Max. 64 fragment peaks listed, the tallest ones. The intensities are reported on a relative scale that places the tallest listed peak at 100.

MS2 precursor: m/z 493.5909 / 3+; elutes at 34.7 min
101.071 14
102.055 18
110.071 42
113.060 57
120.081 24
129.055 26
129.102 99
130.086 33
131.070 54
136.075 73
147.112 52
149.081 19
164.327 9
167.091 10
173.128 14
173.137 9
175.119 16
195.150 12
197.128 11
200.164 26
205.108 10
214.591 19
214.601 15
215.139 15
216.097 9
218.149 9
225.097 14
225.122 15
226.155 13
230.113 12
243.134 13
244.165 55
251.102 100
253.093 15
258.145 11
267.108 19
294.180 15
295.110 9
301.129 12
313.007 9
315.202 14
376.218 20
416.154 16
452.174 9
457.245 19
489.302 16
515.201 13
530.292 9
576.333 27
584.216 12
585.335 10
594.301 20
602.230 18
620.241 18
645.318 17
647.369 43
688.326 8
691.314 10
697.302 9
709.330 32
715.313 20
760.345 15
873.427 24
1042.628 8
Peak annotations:
| m/z | ion |
|---|---|
| 147.112 | y1 +K |
| 376.218 | y3 +TQ |
| 489.302 | y4 +L |
| 576.333 | y5 +S |
| 647.369 | y6 +A |
| 267.108 | b2 +EH |
| 620.241 | b5 +HES |
| 129.102 | y1-H2O |
| 130.086 | y1-NH3 |
| 258.145 | y2-NH3 |
| 515.201 | b4-H2O |
| 602.230 | b5-H2O |
| 715.313 | b6-H2O |
| 102.055 | a1 |
| 101.071 | imm(Q) |
| 110.071 | imm(H) |
Proposed sequence: EHHESIVASLTQK
P(correct): 99%
Molecular formula: C63H103N19O22
Monoisotopic mass: 1477.7525 Da
Precursor error: -1.1 ppm
Matched intensity: 33%
Cleavages seen: 7 of 12
From protein: Centrosomal protein of 152 kDa (Cep152, A2AUM9)
Residues: 347-359
Measured neutral mass: 1477.751 Da
Stretches of unproven order: E1-H2, H3-S5, I6-V7, T11-Q12

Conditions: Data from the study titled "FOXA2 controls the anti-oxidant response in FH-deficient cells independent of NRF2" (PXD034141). Sample organism: Mus musculus. Sample details: strain: Fh1fl/fl cell line; material: cells; genotype: wild type (Fh1 floxed); time: 48 hours culture; extract: RIME immunoprecipitation, on-bead tryptic digest. Cleavage enzyme: trypsin. The mass spectrometer used was Q Exactive HF, with HCD as the fragmentation method.